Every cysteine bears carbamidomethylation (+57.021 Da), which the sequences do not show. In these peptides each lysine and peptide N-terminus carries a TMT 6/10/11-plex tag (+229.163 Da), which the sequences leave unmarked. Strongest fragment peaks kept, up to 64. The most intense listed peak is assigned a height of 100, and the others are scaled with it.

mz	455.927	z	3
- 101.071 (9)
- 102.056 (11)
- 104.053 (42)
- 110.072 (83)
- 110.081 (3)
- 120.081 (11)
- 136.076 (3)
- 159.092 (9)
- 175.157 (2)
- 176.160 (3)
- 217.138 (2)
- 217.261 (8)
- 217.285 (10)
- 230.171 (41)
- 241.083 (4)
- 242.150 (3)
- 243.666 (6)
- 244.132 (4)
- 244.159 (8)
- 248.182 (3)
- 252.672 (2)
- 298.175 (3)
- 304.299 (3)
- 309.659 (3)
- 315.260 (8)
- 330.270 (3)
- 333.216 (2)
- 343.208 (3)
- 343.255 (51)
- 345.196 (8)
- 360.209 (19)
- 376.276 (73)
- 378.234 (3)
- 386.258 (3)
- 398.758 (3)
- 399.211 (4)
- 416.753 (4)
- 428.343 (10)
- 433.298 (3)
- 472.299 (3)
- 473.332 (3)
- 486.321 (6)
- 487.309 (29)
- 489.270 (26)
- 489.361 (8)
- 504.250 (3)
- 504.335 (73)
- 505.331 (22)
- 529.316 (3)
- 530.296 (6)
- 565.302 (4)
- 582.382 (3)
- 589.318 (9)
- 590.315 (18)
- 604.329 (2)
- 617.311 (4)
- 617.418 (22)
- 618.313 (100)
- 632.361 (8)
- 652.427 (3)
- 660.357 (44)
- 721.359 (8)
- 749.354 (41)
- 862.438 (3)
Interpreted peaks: 101.071: imm Q, 102.056: imm E, 104.053: imm M, 230.171: whole tag, 242.150: internal-LQ, 244.159: y2-NH3++, 252.672: y2++, 333.216: a1, 376.276: y1, 486.321: y2-H2O, 487.309: y2-NH3, 489.270: b2, 504.335: y2, 590.315: a3, 617.418: y3, 618.313: b3, 721.359: a4, 749.354: b4, 862.438: b5
Match: MQEMLQK (fairly confident)
Theoretical neutral mass: 1364.7562 Da | Matched intensity: 56% | Neutral mass: 1364.759 Da | Stretches of unproven order: M1-Q2

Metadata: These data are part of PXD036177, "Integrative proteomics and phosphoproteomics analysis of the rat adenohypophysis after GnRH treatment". Sample source (organism): Rattus norvegicus. Conditions of this sample: material: adenohypophysis; multiplexed conditions: negative control and GnRH (gonadorelin) treated. enzyme=trypsin. The spectra come from Q Exactive HF, and fragmentation was by HCD.